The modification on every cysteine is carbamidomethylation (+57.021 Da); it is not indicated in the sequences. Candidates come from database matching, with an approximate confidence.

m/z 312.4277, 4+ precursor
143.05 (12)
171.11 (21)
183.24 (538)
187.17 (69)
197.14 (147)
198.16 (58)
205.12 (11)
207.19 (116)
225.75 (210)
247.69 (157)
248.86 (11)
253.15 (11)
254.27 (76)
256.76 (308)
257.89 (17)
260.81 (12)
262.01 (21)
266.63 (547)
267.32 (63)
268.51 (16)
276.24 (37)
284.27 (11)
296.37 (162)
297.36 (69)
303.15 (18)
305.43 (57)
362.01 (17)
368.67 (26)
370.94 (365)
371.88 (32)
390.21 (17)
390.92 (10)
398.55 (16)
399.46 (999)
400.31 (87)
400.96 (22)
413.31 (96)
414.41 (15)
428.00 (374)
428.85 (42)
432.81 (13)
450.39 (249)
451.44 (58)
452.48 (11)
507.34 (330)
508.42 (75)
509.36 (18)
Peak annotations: 450.39 y3 | 225.75 y3++ | 507.34 y4 | 254.27 y4++ | 256.76 b4++ | 370.94 b6++ | 399.46 b7++ | 451.44 y3 M+1 | 508.42 y4 M+1
Assignment: RILEDLGFQR (confidence 98%)
PTMs: none
Elemental formula: C55H91N17O16
Error: -1.0 ppm
Explained intensity: 47%
Bond coverage: 3 of 9
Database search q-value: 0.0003
Source protein: Melanoregulin (Mreg, Q6NVG5)
Precursor neutral mass: 1245.682 Da
Order taken from the database: R1-E4, D5-L6, F8-R10

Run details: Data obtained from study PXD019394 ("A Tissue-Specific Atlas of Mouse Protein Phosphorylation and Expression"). Organism of origin: Mus musculus. Conditions of this sample: run type: fraction series; material: brain; extract: whole proteome, in-gel tryptic digest; fraction: 7. Protease: trypsin. Instrument used: LTQ Orbitrap. Fragmentation used: CID. Fragment tolerance: 0.5 m/z.